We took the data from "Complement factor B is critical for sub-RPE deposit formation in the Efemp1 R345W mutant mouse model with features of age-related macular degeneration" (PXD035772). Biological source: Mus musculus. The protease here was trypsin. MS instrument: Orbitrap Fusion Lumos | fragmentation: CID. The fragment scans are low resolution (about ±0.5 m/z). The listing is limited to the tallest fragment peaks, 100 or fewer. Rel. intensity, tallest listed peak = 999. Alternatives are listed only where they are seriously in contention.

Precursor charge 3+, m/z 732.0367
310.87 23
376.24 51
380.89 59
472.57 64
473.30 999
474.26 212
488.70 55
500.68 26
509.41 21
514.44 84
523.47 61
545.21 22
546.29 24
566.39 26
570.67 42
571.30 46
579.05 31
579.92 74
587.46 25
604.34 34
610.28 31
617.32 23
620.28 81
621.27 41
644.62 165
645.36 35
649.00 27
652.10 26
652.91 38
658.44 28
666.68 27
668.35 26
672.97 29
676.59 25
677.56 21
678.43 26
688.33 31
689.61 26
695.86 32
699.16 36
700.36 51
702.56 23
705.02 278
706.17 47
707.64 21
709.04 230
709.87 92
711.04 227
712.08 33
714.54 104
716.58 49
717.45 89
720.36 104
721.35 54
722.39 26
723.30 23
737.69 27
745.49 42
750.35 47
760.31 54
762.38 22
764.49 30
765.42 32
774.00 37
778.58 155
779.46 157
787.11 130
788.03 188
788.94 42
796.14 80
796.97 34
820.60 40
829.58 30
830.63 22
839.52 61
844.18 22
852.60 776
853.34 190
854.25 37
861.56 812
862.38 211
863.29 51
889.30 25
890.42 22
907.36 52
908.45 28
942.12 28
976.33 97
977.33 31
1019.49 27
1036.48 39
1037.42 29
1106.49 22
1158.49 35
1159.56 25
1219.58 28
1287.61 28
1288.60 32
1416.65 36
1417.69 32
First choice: (tmt)-LMHM(ox)ADTIEEGTM(ox)PK(tmt) (70%) / (tmt)-LM(ox)HMADTIEEGTM(ox)PK(tmt) (25%)
The peaks do not settle the modification site.
Protein match: Guanine nucleotide-binding protein G(t) subunit alpha-1 (Gnat1, P20612)
Residues: 103-117
Measured neutral mass: 2193.088 Da
Peak labels (first sequence): 376.24 = y(1); 473.30 = y(2); 620.28 = y(3); 778.58 = y(5); 907.36 = y(6); 1036.48 = y(7); 1158.49 = b(8); 1287.61 = b(9); 644.62 = b(9)++; 1416.65 = b(10); 709.04 = b(10)++; 788.03 = b(12)++; 861.56 = b(13)++; 514.44 = b(7)-H2O++; 852.60 = b(13)-H2O++ or y(13)-NH3++; 621.27 = y(3) isotope; 908.45 = y(6) isotope; 1037.42 = y(7) isotope; 1159.56 = b(8) isotope; 1417.69 = b(10) isotope